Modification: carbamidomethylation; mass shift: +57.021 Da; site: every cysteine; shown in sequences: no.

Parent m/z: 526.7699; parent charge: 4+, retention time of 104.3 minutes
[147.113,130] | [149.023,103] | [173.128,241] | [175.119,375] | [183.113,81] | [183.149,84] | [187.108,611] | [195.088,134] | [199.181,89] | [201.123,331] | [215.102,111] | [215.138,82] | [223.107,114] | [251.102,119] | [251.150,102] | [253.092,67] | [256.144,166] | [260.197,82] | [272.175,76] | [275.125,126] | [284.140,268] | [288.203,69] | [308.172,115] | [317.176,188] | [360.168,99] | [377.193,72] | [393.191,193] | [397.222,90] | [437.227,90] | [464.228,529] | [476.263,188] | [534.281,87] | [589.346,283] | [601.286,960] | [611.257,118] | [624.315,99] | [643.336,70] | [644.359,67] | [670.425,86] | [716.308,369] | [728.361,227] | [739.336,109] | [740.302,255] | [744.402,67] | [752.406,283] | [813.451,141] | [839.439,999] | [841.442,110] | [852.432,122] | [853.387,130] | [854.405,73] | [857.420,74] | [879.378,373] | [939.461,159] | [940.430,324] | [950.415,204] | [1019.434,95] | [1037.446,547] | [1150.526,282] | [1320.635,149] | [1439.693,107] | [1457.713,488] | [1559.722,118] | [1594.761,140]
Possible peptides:
#1 LPWIHHGILSAYDHASMR, very strong
PTMs: none
Monoisotopic mass: 2103.0472 Da
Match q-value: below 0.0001
Taxon: Schistosoma mansoni
Neutral mass: 2103.050 Da
Stretches of unproven order: L1-W3, S16-M17
Peak assignments: y1 (175.119), y3 (393.191), y4 (464.228), y5 (601.286), y6 (716.308), y7 (879.378), y8 (950.415), y9 (1037.446), y10 (1150.526), y12 (1320.635), y14 (1594.761), b3 (397.222), b7 (841.442), y9-H2O (1019.434), y13-H2O (1439.693), a2 (183.149), a7 (813.451), internal-HGI (308.172), internal-WIH (437.227), internal-PWIH (534.281), internal-PWIHHG (728.361)

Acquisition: Sample: Schistosoma mansoni. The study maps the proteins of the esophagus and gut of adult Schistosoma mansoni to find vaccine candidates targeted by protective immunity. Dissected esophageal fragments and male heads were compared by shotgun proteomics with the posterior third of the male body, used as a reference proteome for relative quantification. Conditions of this sample: material: male head; time: adult, 45 days after mouse infection; sex: male. Digestion was done with trypsin.